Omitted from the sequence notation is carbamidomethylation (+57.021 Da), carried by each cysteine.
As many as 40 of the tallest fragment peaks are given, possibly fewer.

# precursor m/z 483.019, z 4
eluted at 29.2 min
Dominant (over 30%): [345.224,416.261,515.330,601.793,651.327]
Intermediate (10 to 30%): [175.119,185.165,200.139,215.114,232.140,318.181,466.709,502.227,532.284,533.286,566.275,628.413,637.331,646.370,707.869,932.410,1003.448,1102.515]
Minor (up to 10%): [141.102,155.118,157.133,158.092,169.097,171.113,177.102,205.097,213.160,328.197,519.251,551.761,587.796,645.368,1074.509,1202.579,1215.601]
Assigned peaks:
175.12,y1 +R
232.14,y2 +G
345.22,y3 +I
416.26,y4 +A
515.33,y5 +V
628.41,y6 +L
200.14,b2 +KA
566.28,b10(2+)
1202.58,b11 +A
601.79,b11(2+)
651.33,b12(2+) +V
707.87,b13(2+) +L
158.09,y1-17
215.11,y2-17
328.20,y3-17
141.10,int. AP-28
169.10,int. AP
171.11,int. AV
185.17,int. VL-28
213.16,int. VL
Sequence: KAPAEAERYDAVLVAIGR, 99%
PTMs: none; Calculated monoisotopic mass: 1928.0480 Da; Cleavages seen: 9 of 17; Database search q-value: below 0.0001; Organism: Aliivibrio salmonicida; Order taken from the database: K1-A2, P3-D10

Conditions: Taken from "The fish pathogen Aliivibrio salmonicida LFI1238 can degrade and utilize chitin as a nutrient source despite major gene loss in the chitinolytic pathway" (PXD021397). Derived from Aliivibrio salmonicida LFI1238. Experimental condition: strain: LFI1238; medium: minimal medium with 1% beta-chitin as sole carbon source; time: mid-exponential phase. For digestion, trypsin was used. Acquisition details: instrument Q Exactive, fragmentation HCD.